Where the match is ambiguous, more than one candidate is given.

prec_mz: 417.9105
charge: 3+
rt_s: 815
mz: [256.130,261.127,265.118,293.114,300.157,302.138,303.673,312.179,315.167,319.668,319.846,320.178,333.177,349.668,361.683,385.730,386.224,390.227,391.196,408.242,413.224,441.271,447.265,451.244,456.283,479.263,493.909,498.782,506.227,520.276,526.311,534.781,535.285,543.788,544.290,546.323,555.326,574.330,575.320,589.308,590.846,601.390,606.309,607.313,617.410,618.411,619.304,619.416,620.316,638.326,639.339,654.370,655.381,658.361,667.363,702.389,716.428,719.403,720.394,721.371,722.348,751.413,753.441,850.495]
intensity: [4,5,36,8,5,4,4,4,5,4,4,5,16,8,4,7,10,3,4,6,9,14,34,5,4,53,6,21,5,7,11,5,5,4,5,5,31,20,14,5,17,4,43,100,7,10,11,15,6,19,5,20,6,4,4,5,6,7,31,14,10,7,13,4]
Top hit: AALDKVQLTHR
Conf.: 99%
Elemental formula: C54H94N18O16
Precursor mass error: +0.1 ppm
Backbone bonds with an ion: 9 of 10
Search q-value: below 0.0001
Organism: Myxococcus xanthus
Measured neutral mass: 1250.710 Da
Fragment matches: y9^2 (555.326), y8^2 (498.782), y5 (654.370), y10^2 (590.846), y7^2 (441.271), y6 (753.441), y4 (526.311), y3 (413.224), y9-H2O^2 (546.323), y2 (312.179)

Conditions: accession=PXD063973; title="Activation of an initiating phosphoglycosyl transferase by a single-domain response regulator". Source organism: Myxococcus xanthus DK 1622. Recorded for this sample: strain: DK1622 background; material: cells. Cleavage enzyme: trypsin. MS2 spectra: HCD, acquired on Orbitrap Exploris 480.